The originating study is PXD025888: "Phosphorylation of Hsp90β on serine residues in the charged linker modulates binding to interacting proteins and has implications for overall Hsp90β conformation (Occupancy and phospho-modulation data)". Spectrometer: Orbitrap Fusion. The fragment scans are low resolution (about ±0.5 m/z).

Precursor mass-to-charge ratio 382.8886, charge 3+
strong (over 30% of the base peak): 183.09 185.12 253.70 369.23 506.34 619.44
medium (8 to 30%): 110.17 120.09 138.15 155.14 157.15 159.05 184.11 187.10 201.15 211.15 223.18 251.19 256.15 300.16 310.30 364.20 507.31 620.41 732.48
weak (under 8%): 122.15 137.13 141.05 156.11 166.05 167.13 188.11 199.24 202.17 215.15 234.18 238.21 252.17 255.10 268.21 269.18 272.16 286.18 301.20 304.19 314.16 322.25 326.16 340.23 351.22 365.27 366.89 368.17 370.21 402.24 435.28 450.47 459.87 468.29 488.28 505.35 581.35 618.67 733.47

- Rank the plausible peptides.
  1. EVDALLHLAR[Label:13C(6)15N(4)]: almost certain

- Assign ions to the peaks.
  y4 506.34 | y4²⁺ 253.70 | y5 619.44 | y3 369.23 | y1 185.12 | immonium H 110.17 | a2 201.15 | y5²⁺ 310.30 | y4+i 507.31 | y2 256.15 | b2-H2O 211.15 | y5+i 620.41 | y6 732.48 | y4-H2O 488.28 | y6²⁺ 366.89 | y3+i 370.21 | b3-H2O 326.16 | y3-H2O 351.22 | y6+i 733.47 | y7²⁺ 402.24 | y8²⁺ 459.87

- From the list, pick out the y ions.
  y1, y2, y3, y4, y5, y6, y7 and y8.